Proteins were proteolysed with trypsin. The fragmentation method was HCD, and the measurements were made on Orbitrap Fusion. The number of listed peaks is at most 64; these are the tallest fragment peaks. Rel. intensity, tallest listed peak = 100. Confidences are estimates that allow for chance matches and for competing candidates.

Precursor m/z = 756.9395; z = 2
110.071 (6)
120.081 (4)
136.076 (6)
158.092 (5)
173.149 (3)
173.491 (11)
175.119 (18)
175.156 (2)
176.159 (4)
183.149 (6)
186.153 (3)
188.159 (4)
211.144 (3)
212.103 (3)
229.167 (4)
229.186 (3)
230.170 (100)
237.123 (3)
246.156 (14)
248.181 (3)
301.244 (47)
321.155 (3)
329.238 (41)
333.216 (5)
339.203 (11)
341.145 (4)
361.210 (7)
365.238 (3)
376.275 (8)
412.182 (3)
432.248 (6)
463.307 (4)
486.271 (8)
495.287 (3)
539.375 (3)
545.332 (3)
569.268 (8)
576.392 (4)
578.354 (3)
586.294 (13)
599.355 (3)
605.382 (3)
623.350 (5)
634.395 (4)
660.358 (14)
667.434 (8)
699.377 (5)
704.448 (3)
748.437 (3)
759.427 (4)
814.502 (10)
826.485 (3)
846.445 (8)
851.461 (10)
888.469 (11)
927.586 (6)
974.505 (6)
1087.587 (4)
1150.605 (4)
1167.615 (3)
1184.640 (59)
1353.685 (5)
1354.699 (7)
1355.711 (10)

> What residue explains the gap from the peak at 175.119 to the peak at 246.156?
Observed 71.037, residue mass 71.037, matched to alanine (A).

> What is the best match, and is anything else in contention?
  [TMT6plex]-VPLQFLPNEAR - 99%

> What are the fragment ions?
175.119 (y1); 246.156 (y2); 586.294 (y5); 699.377 (y6); 846.445 (y7); 974.505 (y8); 1087.587 (y9); 1184.640 (y10); 329.238 (b1); 539.375 (b3); 667.434 (b4); 814.502 (b5); 927.586 (b6); 158.092 (y1-NH3); 569.268 (y5-NH3); 1167.615 (y10-NH3); 301.244 (a1); 183.149 (int. PL-CO); 211.144 (int. PL); 212.103 (int. PN); 339.203 (int. PLQ); 341.145 (int. PNE); 412.182 (int. PNEA); 486.271 (int. PLQF); 599.355 (int. PLQFL); 120.081 (imm(F)); 230.170 (intact tag)
Likely co-fragmented peptide: [TMT6plex]-MALDVEIATYR, charge 2, m/z 755.91; its peaks: 432.248 (b2); 545.332 (b3); 623.350 (y5); 660.358 (b4); 759.427 (b5); 851.461 (y7); 888.469 (b6); 1150.605 (y10)